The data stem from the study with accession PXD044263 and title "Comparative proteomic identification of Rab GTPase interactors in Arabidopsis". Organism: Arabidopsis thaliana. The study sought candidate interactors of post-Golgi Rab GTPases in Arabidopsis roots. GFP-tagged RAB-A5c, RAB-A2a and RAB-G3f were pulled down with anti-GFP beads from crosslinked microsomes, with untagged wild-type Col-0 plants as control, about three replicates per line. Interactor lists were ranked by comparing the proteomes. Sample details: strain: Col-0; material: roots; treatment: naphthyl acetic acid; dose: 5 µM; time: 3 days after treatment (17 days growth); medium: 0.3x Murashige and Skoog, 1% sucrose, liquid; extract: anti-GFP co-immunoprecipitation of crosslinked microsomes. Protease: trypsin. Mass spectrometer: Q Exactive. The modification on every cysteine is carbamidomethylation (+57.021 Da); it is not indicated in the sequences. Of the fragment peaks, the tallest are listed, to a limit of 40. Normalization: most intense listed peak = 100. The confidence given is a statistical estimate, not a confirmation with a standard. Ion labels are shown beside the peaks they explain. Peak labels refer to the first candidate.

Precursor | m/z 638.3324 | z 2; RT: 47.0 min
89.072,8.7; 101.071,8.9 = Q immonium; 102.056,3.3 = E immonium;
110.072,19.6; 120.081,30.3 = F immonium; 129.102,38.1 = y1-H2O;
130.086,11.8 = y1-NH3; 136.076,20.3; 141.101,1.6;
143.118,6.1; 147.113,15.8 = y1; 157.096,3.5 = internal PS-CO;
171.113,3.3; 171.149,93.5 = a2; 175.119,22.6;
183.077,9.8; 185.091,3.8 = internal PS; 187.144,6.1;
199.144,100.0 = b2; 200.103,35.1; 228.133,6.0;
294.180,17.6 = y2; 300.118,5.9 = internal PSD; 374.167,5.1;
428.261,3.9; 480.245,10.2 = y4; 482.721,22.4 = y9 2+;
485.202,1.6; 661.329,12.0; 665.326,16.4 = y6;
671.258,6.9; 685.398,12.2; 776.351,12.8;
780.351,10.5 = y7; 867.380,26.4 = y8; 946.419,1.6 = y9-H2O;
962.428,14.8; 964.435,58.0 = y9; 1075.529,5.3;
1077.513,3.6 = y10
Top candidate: VVIPSDGQGEFK
Conf.: 0.99
Not ruled out: -
Modified residues: none; Molecular formula: C57H90N14O19; Error: -0.3 ppm; Bond coverage: 8 of 11; Observed mass: 1274.650 Da